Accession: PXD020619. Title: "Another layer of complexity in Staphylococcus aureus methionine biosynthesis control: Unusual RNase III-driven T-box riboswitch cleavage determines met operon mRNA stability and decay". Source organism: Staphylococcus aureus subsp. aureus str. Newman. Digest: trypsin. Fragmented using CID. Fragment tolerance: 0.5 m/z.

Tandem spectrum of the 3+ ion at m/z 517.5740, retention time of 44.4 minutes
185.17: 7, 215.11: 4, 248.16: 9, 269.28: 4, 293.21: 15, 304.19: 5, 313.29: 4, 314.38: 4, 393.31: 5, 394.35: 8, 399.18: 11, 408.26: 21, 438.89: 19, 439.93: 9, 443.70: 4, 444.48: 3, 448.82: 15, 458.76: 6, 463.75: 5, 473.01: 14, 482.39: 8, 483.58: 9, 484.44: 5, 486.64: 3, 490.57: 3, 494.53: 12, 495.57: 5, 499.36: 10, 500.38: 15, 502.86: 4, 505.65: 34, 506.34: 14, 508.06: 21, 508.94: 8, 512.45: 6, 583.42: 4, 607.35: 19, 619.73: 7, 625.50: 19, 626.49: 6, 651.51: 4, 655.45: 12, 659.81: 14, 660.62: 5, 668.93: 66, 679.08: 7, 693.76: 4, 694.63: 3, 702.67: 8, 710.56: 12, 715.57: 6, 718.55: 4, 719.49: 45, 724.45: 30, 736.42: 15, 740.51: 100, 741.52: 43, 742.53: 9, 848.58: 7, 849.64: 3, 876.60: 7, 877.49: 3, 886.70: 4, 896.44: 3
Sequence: LTFHGVC(cam)ETC(cam)QAK [high, 99%]
Molecular formula: C65H103N19O21S2; Precursor mass error: -1.0 ppm; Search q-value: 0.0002; Species: Staphylococcus aureus
Matched peaks: 304.19: y5²⁺, 399.18: b7-H2O²⁺, 408.26: b7²⁺, 448.82: y7²⁺, 473.01: b8²⁺, 499.36: b4, 506.34: y4, 607.35: y5, 655.45: b6, 659.81: y11-H2O²⁺, 668.93: y11²⁺, 710.56: y12-H2O²⁺, 719.49: y12²⁺, 736.42: y6, 896.44: y7